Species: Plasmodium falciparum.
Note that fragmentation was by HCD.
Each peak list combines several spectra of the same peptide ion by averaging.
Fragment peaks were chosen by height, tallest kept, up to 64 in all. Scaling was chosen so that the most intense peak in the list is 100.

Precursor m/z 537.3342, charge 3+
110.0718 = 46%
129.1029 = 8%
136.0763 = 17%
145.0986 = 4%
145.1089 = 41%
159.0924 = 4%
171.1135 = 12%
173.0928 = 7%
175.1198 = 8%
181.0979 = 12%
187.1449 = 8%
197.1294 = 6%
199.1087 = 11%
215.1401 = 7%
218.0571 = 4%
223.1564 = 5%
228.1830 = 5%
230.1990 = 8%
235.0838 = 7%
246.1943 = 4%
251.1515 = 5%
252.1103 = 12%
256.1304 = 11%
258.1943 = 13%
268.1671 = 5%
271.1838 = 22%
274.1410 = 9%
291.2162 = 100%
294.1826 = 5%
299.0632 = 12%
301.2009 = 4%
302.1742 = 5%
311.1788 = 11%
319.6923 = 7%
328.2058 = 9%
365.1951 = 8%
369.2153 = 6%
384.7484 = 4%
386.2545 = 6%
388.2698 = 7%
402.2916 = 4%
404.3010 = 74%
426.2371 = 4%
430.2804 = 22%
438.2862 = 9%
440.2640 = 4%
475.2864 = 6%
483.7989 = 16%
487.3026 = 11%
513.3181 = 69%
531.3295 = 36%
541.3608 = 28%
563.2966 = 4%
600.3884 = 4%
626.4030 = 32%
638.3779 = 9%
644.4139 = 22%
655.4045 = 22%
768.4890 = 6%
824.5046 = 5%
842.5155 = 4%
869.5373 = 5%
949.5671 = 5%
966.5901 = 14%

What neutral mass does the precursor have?
1608.981 Da, from (m/z − 1.00728) × 3.

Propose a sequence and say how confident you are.
(+144.10)-ITATLPTINHLK(+144.10) 99%

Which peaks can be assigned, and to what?
  110.0718 imm. H
  145.0986 internal TA-CO
  145.1089 intact tag
  171.1135 internal PT-CO
  173.0928 internal TA
  181.0979 internal PT-H2O
  187.1449 internal TL-CO
  197.1294 internal TL-H2O
  199.1087 internal PT
  215.1401 internal TL
  223.1564 internal HL-CO
  230.1990 a1
  251.1515 internal HL
  252.1103 internal NH
  256.1304 internal TAT-H2O
  258.1943 b1
  271.1838 y3²⁺
  274.1410 internal TAT
  291.2162 y1
  319.6923 y4-NH3²⁺
  328.2058 y4²⁺
  365.1951 internal INH
  384.7484 y5²⁺
  404.3010 y2
  426.2371 internal PTIN
  430.2804 b3
  475.2864 y7-NH3²⁺
  483.7989 y7²⁺
  513.3181 b4-H2O
  531.3295 b4
  541.3608 y3
  563.2966 internal PTINH
  638.3779 y4-NH3
  644.4139 b5
  655.4045 y4
  768.4890 y5
  824.5046 b7-H2O
  842.5155 b7
  869.5373 y6
  949.5671 y7-NH3
  966.5901 y7

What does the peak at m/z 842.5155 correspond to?
m/z 842.5155 is assigned as b7, that is, the first 7 residues (ITATLPT), charge 1+.

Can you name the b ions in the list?
b1, b3, b4, b5 and b7.